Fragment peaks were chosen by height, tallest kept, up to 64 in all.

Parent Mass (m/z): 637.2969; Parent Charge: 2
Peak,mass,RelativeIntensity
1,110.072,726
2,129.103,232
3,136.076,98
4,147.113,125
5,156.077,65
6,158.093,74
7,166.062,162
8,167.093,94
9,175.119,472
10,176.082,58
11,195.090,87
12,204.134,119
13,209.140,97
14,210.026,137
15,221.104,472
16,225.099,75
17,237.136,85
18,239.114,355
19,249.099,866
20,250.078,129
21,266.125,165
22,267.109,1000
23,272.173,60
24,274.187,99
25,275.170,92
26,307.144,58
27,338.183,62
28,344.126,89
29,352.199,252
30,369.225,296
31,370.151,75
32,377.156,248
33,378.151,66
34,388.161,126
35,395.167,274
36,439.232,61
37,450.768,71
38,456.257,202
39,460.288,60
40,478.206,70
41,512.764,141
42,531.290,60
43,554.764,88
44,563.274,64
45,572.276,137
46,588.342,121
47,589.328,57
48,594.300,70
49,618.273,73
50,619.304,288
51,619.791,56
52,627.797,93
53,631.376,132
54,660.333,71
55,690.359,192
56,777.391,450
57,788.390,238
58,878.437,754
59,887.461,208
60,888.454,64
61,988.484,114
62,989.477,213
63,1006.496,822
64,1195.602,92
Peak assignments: 110.072 is immonium H; 136.076 is immonium Y; 158.093 is y1-17; 175.119 is y1; 239.114 is a2; 249.099 is b2-18; 266.125 is int(HQ); 267.109 is b2; 272.173 is y2; 352.199 is y3-17; 369.225 is y3; 377.156 is b3-18; 395.167 is b3; 439.232 is y4-17; 456.257 is y4; 478.206 is b4-18; 563.274 is y10-18^2+; 572.276 is y10^2+; 627.797 is precursor-18^2+; 690.359 is y6; 777.391 is y7; 878.437 is y8; 988.484 is y9-18; 989.477 is y9-17; 1006.496 is y9
Match: EHQTSAYSPPR with an M+1 precursor
Confidence: 90%
Modified residues: none
Molecular formula: C54H81N17O19
Calculated mass: 1271.5895 Da
Explained intensity: 64%
Protein: Abscission/NoCut checkpoint regulator (ZFYVE19, Q96K21)
Residues: 456-466
Organism: Homo sapiens

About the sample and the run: Organism(s): Homo sapiens. The proteins underwent trypsin digestion. Fragmentation was carried out by HCD.